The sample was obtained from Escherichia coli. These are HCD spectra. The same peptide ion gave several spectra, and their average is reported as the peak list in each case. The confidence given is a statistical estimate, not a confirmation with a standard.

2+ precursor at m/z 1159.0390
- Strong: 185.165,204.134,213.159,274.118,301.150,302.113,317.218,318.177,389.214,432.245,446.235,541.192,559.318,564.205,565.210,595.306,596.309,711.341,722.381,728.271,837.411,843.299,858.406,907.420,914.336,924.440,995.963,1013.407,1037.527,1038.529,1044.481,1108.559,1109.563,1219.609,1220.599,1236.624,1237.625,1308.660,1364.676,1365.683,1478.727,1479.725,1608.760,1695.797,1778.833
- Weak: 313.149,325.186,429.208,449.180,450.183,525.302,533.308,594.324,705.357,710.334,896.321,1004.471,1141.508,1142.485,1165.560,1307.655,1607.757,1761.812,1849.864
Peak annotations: 204.134 [y2 +GK], 318.177 [y3 +N], 389.214 [y4 +A], 446.235 [y5 +G], 559.318 [y6 +L], 722.381 [y7 +Y], 837.411 [y8 +D], 924.440 [y9 +S], 1037.527 [y10 +I], 1108.559 [y11 +A], 1236.624 [y12 +Q], 1307.655 [y13 +A], 1364.676 [y14 +G], 1478.727 [y15 +N], 1607.757 [y16 +E], 213.159 [b2 +VI], 301.150 [y3-NH3], 429.208 [y5-NH3], 705.357 [y7-NH3], 907.420 [y9-NH3], 1849.864 [y19-NH3], 525.302 [b6-H3PO4], 185.165 [a2], 1038.529 [y10 M+1], 1109.563 [y11 M+1], 1237.625 [y12 M+1], 1308.660 [y13 M+1], 1608.760 [y16 M+1]
Putative peptide: VIGT(ph)ATSENGAQAISDYLGANGK, probability 65%; or VIGTAT(ph)SENGAQAISDYLGANGK, probability 25%; or VIGTATS(ph)ENGAQAISDYLGANGK, probability 10%
The site of the modification is ambiguous.
Protein match: 3-oxoacyl-[acyl-carrier-protein] reductase FabG (fabG, P0AEK2); Position in protein: 32-54